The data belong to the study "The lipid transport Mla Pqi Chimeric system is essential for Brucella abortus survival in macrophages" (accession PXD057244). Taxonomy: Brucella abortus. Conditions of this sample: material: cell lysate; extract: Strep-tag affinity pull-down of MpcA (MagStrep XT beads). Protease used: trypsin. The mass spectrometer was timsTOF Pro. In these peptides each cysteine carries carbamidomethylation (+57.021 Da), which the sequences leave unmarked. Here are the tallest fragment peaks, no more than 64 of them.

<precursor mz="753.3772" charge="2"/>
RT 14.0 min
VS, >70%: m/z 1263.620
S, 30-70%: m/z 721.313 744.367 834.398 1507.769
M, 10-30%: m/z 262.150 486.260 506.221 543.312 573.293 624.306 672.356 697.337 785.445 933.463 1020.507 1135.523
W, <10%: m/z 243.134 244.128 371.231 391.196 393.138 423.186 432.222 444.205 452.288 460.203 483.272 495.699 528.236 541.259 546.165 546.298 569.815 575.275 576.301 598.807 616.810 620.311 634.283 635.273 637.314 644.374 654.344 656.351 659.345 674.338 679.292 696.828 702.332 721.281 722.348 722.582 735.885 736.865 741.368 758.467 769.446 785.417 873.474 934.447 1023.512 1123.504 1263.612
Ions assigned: 262.150 [y2 +SR], 391.196 [y3 +E], 506.221 [y4 +D], 634.283 [y5 +Q], 721.313 [y6 +S], 834.398 [y7 +I], 933.463 [y8 +V], 1020.507 [y9 +S], 1135.523 [y10 +D], 1263.620 [y11 +K], 696.828 [y12++ +E], 243.134 [b2 +LE], 371.231 [b3 +K], 486.260 [b4 +D], 573.293 [b5 +S], 672.356 [b6 +V], 785.445 [b7 +I], 654.344 [b6-H2O], 744.367 [precursor-H2O++], 244.128 [int. KD], 460.203 [int. EKDS]
Assignment: LEKDSVISQDESR (prob. 0.99)
Mods: none
Elemental formula: C61H104N18O26
Monoisotopic mass: 1504.7369 Da
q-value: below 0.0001
Source protein: Ribosome-recycling factor (frr, Q57CY0)
Protein positions: 143-155
Stretches of unproven order: S12-R13